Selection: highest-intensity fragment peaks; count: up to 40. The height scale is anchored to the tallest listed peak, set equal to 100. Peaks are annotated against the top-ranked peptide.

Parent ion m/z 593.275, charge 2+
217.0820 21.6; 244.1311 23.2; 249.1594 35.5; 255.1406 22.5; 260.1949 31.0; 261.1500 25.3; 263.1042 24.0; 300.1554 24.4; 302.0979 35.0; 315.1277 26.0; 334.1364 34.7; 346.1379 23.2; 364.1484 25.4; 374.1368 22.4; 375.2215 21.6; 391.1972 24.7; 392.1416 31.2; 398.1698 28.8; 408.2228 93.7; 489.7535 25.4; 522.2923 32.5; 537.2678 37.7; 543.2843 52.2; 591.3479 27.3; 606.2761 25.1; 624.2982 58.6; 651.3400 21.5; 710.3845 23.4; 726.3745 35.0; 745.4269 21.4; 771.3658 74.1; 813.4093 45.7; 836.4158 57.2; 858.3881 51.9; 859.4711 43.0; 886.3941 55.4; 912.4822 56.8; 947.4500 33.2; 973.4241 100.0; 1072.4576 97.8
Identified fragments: 408.2228 (y3), 537.2678 (y4), 624.2982 (y5), 771.3658 (y6), 886.3941 (y7), 1072.4576 (y9), 300.1554 (b3), 244.1311 (y2-NH3), 391.1972 (y3-NH3), 302.0979 (int(GED)), 346.1379 (int(FSE-H2O)), 364.1484 (int(FSE))
ID: LGEDFSEFNK (99%)
Modifications: none; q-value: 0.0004; Precursor neutral mass: 1184.535 Da; Order taken from the database: G2-E3, F8-K10

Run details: The material is from Arabidopsis thaliana. The sample: extract: IgG bead affinity purification, in-gel tryptic digest. The sample was digested using trypsin. Analysis was carried out on maXis.